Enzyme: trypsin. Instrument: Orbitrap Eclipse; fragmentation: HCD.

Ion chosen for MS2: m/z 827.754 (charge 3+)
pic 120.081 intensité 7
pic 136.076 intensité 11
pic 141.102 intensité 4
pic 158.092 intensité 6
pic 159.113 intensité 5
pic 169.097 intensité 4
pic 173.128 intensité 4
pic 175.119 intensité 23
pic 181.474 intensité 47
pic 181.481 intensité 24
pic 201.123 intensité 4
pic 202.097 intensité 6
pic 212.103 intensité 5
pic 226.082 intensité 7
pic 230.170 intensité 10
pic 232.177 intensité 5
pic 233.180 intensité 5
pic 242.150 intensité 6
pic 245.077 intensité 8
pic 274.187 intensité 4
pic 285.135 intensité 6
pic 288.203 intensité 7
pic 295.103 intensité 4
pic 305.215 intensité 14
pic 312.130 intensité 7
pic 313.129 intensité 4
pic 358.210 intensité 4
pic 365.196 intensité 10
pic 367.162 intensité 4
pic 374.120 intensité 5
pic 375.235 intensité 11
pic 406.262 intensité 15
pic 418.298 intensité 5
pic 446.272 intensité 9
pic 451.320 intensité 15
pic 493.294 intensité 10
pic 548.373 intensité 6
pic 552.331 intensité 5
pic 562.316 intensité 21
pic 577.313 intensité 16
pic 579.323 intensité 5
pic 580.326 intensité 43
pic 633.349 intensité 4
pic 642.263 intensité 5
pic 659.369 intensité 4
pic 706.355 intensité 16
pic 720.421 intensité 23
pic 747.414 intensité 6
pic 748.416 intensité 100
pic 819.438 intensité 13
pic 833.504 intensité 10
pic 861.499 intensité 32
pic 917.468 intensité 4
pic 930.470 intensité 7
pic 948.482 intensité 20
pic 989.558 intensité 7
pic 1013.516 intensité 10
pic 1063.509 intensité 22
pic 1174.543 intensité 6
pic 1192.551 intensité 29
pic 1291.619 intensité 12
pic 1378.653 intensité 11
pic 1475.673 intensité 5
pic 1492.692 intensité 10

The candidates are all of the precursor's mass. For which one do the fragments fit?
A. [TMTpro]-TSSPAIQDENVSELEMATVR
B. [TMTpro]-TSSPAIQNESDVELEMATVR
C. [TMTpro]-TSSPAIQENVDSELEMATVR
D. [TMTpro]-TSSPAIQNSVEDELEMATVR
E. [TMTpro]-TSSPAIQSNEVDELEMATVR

Option D.

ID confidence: confident
Peak assignments: 141.102 PA-CO internal, 158.092 y1-NH3, 169.097 PA internal, 173.128 TV-CO internal, 175.119 y1, 201.123 TV internal, 242.150 IQ internal, 245.077 ED internal, 274.187 y2, 305.215 cleaved tag, 358.210 y3-NH3, 374.120 EDE internal, 375.235 y3, 406.262 b1, 446.272 y4, 493.294 b2, 552.331 a3, 562.316 b3-H2O, 577.313 y5, 580.326 b3, 659.369 b4-H2O, 706.355 y6, 720.421 a5, 748.416 b5, 819.438 y7, 833.504 a6, 861.499 b6, 930.470 y8-H2O, 948.482 y8, 989.558 b7, 1063.509 y9, 1174.543 y10-H2O, 1192.551 y10, 1291.619 y11, 1378.653 y12, 1475.673 y13-NH3, 1492.692 y13